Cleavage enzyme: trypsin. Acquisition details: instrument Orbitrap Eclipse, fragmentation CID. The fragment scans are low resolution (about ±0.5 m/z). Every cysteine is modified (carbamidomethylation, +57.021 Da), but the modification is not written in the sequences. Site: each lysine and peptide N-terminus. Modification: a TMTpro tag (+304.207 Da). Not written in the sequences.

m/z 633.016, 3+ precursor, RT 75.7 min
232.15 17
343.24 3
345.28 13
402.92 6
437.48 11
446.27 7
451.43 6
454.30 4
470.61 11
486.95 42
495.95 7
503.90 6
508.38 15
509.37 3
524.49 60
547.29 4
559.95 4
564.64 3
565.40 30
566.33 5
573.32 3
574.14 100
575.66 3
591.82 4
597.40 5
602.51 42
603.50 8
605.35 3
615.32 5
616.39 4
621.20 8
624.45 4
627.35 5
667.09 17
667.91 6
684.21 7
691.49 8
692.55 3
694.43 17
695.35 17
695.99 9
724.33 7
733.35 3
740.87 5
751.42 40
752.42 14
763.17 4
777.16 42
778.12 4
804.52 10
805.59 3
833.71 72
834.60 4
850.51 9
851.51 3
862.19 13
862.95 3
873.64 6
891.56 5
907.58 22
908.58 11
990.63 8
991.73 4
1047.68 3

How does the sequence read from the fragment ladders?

The precursor has m/z 633.016 and charge 3+, which gives a neutral mass of 1896.026 Da.

Series: y; read from: C-terminus; start: water plus a proton (19.018):
y2 232.15: +213.13 = a gap, perhaps G + R, or N + V
y3 345.28: +113.13 = L/I
y4 508.38: +163.10 = Y
y5 565.40: +57.02 = G
y6 694.43: +129.03 = E
y7 751.42: +56.99 = G
y8 850.51: +99.09 = V
y9 907.58: +57.07 = G
MH+ - last y ion: 989.45 = a gap, not read here

b ladder, starting at 1.007 for a proton, read from the N-terminus:
b(n) 691.49: +690.48 = a gap, not read here
b(n) 804.52: +113.03 = L/I
b(n) 891.56: +87.04 = S
b(n) 990.63: +99.07 = V
b(n) 1047.68: +57.05 = G

Result: (690.48 Da)LSVGVGEGYL(213.13 Da), incomplete where a mass is shown. Each L may be isoleucine.

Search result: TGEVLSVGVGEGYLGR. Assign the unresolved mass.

690.48 Da is (tmtpro)-TGEV, whose residues add up to 690.387.
213.13 Da is GR, whose residues add up to 213.123.
The peptide's calculated mass is 1896.028 Da.

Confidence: high, 99%
Peak assignments:
mz,ion
232.15,y2
345.28,y3
454.30,y9(2+)
503.90,y10(2+)
508.38,y4
509.37,y4 isotope
524.49,b8(2+)
565.40,y5
566.33,y5 isotope
574.14,b9(2+)
602.51,b10(2+)
667.09,b11(2+)
691.49,b4
692.55,b4 isotope
694.43,y6
695.35,b12(2+)
751.42,y7
752.42,y7 isotope
777.16,b13(2+)
804.52,b5
805.59,b5 isotope
833.71,b14(2+)
850.51,y8
851.51,y8 isotope
862.19,b15(2+)
873.64,b6-H2O
891.56,b6
907.58,y9
908.58,y9 isotope
990.63,b7
991.73,b7 isotope
1047.68,b8